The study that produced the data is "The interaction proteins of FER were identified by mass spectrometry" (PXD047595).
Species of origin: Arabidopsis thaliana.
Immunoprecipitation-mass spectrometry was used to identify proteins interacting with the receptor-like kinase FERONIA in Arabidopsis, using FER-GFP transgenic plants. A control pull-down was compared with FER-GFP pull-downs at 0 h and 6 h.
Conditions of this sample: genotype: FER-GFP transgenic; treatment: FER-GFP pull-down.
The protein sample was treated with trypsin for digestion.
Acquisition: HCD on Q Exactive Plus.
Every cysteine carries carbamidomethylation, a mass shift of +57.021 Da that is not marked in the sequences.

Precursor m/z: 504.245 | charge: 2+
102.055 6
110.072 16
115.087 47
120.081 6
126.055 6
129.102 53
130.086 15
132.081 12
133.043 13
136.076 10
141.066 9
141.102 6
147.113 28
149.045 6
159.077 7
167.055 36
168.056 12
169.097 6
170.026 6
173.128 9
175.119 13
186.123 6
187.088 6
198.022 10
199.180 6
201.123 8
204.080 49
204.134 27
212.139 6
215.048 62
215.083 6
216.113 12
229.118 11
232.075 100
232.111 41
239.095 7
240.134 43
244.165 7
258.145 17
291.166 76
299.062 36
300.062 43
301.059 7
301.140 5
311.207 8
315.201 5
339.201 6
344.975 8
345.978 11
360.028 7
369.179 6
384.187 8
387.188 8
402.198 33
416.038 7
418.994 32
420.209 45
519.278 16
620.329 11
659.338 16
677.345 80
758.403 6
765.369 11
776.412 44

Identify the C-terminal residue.
K = lysine.

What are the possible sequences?
  ACVGTVESGK, 99%

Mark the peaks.
102.055 -> E immonium, 129.102 -> y1-H2O, 130.086 -> y1-NH3, 133.043 -> C(cam) immonium, 141.066 -> GT-H2O internal, 147.113 -> y1, 159.077 -> GT internal, 173.128 -> TV-CO internal, 186.123 -> y2-H2O, 201.123 -> TV internal, 204.080 -> a2, 204.134 -> y2, 229.118 -> VE internal, 232.075 -> b2, 240.134 -> VGT-H2O internal, 258.145 -> VGT internal, 291.166 -> y3, 387.188 -> GTVE internal, 402.198 -> y4-H2O, 420.209 -> y4, 519.278 -> y5, 620.329 -> y6, 659.338 -> y7-H2O, 677.345 -> y7, 758.403 -> y8-H2O, 776.412 -> y8

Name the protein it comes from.
Cytosolic isocitrate dehydrogenase [NADP] (CICDH, Q9SRZ6), residues 362 to 371; the same sequence is also encoded elsewhere (other genes: 1).

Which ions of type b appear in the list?
b2.